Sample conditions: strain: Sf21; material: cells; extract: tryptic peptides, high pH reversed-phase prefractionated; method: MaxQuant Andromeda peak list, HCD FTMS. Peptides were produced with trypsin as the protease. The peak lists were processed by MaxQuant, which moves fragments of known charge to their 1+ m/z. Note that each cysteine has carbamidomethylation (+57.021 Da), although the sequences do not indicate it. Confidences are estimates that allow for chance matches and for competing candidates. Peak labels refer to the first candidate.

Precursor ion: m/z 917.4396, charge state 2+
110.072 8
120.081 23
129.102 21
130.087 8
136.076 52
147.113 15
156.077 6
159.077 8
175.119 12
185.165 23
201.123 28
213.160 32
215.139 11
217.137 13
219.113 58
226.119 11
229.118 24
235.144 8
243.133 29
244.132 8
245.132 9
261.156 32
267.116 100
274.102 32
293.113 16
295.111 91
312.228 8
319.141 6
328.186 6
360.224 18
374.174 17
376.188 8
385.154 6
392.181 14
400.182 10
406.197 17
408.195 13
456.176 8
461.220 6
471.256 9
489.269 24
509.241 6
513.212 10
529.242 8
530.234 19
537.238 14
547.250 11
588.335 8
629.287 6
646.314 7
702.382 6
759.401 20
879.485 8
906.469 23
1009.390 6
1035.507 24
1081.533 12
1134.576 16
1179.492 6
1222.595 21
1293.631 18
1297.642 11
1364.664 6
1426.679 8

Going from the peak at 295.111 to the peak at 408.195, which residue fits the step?
The residue matching the gap of 113.084 is leucine or isoleucine (L/I), residue mass 113.084.

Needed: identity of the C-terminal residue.
Lysine [K].

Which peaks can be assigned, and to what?
y1 +K at 147.113 | y2 +N at 261.156 | y3 +V at 360.224 | y4 +E at 489.269 | y5 +V at 588.335 | y6 +N at 702.382 | y7 +G at 759.401 | y8 +F at 906.469 | y9 +E at 1035.507 | y10 +V at 1134.576 | y11 +Y at 1297.642 | y12 +E at 1426.679 | b2 +YM at 295.111 | b3 +I at 408.195 | b4 +E at 537.238 | y1-H2O at 129.102 | y1-NH3 at 130.087 | y2-NH3 at 244.132 | y4-H2O at 471.256 | a2 at 267.116 | a4 at 509.241 | int VE-CO at 201.123 | int IE-CO at 215.139 | int MI-CO at 217.137 | int VE at 229.118 | int IE at 243.133 | int MI at 245.132 | int EY at 293.113 | int FGN at 319.141 | int VEV at 328.186 | int MIE at 374.174 | int VEF at 376.188 | int EYV at 392.181 | int GNVE at 400.182 | int IEY at 406.197 | F immonium at 120.081 | Y immonium at 136.076

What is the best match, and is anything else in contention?
YMIEYVEFGNVEVNK
Match confidence: 99%

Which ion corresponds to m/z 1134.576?
At m/z 1134.576: y10, corresponding to the last 10 residues (VEFGNVEVNK), charge 1+.